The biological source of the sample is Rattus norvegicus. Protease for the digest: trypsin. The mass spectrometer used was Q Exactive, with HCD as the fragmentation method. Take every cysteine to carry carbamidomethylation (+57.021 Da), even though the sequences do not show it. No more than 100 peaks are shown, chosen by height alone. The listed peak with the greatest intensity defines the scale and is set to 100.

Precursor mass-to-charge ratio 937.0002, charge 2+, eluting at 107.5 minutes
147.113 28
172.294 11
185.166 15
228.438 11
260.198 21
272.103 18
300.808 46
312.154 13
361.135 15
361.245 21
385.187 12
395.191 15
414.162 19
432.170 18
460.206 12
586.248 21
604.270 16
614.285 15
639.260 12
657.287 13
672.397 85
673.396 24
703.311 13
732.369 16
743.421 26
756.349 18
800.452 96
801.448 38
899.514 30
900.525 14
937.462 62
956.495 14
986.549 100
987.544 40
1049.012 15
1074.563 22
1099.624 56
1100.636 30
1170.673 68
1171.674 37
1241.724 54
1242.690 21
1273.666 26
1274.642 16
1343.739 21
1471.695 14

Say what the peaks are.
y1 at 147.113, y2 at 260.198, y3 at 361.245, y6 at 672.397, y7 at 743.421, y8 at 800.452, y9 at 899.514, y10 at 986.549, y11 at 1099.624, y12 at 1170.673, y13 at 1241.724, b5 at 460.206, b7-H2O at 614.285, b9-H2O at 756.349, internal PDV at 312.154, internal SGTD at 361.135, y6 13C at 673.396, y8 13C at 801.448, y9 13C at 900.525, y10 13C at 987.544, y11 13C at 1100.636, y12 13C at 1171.674

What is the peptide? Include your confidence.
1. VSGTDATAALSVGAPDVTLK 99%

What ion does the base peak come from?
m/z 986.549 is y10: the last 10 residues (SVGAPDVTLK), charge 1+.

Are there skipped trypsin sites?
None.

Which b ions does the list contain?
b5.

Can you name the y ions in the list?
y1, y2, y3, y6, y7, y8, y9, y10, y11, y12 and y13.